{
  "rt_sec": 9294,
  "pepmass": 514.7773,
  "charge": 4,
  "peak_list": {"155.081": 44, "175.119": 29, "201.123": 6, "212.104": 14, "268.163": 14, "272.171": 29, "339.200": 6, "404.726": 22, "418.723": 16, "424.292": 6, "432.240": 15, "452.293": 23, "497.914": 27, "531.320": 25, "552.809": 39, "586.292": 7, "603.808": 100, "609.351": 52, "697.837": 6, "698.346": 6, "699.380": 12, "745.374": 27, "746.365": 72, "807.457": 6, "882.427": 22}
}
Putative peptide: LAGPLLPGMPNLHSHAFQR
Match probability: 0.90
Alternatives: none found
Modifications: none; Explained intensity: 62%; Bonds covered: 8 of 18; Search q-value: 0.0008; Taxon: Pseudomonas putida; Observed mass: 2055.080 Da; Residues the ladder does not order: L1-P4, G8-M9, P10-L12, S14-Q18
Peak identities: 175.119 -> y1+, 745.374 -> y6+, 882.427 -> y7+, 603.808 -> y10++, 697.837 -> y12++, 746.365 -> y13++, 497.914 -> y13+++, 339.200 -> b4+, 452.293 -> b5+, 424.292 -> a5+, 155.081 -> int. GP, 212.104 -> int. PN, 268.163 -> int. GPL

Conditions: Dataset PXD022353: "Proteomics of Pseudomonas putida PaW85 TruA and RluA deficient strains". The sample was obtained from Pseudomonas putida KT2440. The sample: strain: PaW85 (KT2440 isogenic); material: whole cells; genotype: rluA deletion; medium: M9 glucose + casamino acids; time: mid-log phase. enzyme=trypsin. The instrument in this experiment was LTQ Orbitrap XL.